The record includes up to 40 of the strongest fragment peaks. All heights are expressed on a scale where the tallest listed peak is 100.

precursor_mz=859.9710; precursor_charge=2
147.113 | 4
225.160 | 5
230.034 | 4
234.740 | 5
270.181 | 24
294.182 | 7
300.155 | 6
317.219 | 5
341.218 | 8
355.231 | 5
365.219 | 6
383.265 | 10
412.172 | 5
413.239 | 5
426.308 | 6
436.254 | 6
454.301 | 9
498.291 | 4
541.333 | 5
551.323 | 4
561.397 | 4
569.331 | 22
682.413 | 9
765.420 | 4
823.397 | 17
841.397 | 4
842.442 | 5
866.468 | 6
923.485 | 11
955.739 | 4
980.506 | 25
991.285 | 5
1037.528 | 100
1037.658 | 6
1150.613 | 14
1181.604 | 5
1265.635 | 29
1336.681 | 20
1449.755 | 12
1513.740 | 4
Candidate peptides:
1) GVILADIGGGTTDIAAFK, almost certain, 99%
PTMs: none
Chemical formula: C77H127N19O25
Bonds covered: 13 of 17
Order not shown by the fragments: G1-I3, T12-I14
Peaks accounted for:
147.113 | 4 (y1)
225.160 | 5 (n/a)
230.034 | 4 (n/a)
234.740 | 5 (n/a)
270.181 | 24 (b3)
294.182 | 7 (y2)
300.155 | 6 (internal-LAD)
317.219 | 5 (n/a)
341.218 | 8 (n/a)
355.231 | 5 (n/a)
365.219 | 6 (y3)
383.265 | 10 (b4)
412.172 | 5 (n/a)
413.239 | 5 (internal-ILAD)
426.308 | 6 (a5)
436.254 | 6 (y4)
454.301 | 9 (b5)
498.291 | 4 (n/a)
541.333 | 5 (a6)
551.323 | 4 (b6-H2O)
561.397 | 4 (n/a)
569.331 | 22 (b6)
682.413 | 9 (b7)
765.420 | 4 (y7)
823.397 | 17 (n/a)
841.397 | 4 (n/a)
842.442 | 5 (n/a)
866.468 | 6 (y8)
923.485 | 11 (y9)
955.739 | 4 (n/a)
980.506 | 25 (y10)
991.285 | 5 (n/a)
1037.528 | 100 (y11)
1037.658 | 6 (n/a)
1150.613 | 14 (y12)
1181.604 | 5 (n/a)
1265.635 | 29 (y13)
1336.681 | 20 (y14)
1449.755 | 12 (y15)
1513.740 | 4 (n/a)

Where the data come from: The sample derives from Dehalococcoides mccartyi CBDB1. Recorded for this sample: strain: CBDB1; material: cells; medium: carbonate-buffered synthetic medium with acetate, hydrogen and 1,2,3-trichlorobenzene. The peptides result from digestion with trypsin.